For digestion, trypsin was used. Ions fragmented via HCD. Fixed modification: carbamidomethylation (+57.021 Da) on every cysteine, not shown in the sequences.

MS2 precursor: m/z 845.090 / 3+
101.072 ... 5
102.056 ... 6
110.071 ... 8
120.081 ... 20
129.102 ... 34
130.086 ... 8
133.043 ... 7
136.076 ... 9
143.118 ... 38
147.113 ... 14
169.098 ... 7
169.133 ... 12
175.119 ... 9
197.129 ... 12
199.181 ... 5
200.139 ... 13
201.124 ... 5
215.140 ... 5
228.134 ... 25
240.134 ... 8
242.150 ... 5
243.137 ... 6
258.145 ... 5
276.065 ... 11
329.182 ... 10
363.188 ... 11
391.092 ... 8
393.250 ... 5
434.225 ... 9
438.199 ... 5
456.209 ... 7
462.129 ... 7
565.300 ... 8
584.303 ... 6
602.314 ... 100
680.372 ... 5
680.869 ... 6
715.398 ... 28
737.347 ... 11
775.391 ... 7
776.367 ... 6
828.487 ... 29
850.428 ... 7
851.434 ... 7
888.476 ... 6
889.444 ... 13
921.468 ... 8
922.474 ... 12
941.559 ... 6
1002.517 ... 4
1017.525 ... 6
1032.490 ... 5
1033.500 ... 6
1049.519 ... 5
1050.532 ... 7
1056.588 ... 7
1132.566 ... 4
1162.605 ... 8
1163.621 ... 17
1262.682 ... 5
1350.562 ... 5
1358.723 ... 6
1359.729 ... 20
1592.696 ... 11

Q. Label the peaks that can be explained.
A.
y1: 147.113
y3: 363.188
y4: 434.225
y6: 602.314
y7: 715.398
y8: 828.487
y9: 941.559
y10: 1056.588
b7: 776.367
b8: 889.444
b9: 1002.517
b14: 1592.696
b19²⁺: 1050.532
y1-H2O: 129.102
y1-NH3: 130.086
y2-H2O: 258.145
y6-H2O: 584.303
internal PAA: 240.134
internal DCD: 391.092
internal PAASE: 456.209
internal ADCD: 462.129
Imm-E: 102.056
Imm-C(cam): 133.043
Imm-Y: 136.076

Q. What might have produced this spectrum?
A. [Carbamyl]-AKPYEGSILEADCDILIPAASEK
P(correct): 99%

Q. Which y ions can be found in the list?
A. y1, y3, y4, y6, y7, y8, y9 and y10.

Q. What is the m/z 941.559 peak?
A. m/z 941.559 is due to y9, that is, the last 9 residues (ILIPAASEK), charge 1+.